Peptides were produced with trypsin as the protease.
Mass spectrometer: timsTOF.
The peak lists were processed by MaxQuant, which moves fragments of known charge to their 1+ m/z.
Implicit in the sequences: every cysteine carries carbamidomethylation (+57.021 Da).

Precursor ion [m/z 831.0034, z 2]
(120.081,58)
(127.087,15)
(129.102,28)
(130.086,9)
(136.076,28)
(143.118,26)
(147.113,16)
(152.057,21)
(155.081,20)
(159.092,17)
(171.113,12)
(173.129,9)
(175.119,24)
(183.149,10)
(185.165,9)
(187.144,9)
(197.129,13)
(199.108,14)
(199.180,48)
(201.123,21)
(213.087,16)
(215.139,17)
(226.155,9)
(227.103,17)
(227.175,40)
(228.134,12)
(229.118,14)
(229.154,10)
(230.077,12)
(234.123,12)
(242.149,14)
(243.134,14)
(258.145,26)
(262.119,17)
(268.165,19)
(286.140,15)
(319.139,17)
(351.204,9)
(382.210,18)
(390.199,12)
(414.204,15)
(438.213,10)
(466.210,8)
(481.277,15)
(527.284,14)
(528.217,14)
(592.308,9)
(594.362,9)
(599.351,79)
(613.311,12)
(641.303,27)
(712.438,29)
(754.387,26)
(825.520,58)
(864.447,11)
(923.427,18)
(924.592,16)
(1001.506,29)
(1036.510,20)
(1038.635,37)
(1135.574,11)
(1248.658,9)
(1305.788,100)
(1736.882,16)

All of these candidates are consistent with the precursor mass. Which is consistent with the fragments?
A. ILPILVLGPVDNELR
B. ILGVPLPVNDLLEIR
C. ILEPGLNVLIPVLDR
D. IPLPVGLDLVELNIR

ILEPGLNVLIPVLDR, option C. Compare the matched b and y ions: 2 for A, 2 for B, 8 for C and 1 for D.

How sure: very high
Assigned peaks:
* 175.119 = y1
* 599.351 = y5
* 712.438 = y6
* 825.520 = y7
* 924.592 = y8
* 1038.635 = y9
* 1305.788 = y12
* 227.175 = b2
* 199.180 = a2
* 268.165 = internal PGL
* 382.210 = internal PGLN
* 481.277 = internal PGLNV
* 594.362 = internal PGLNVL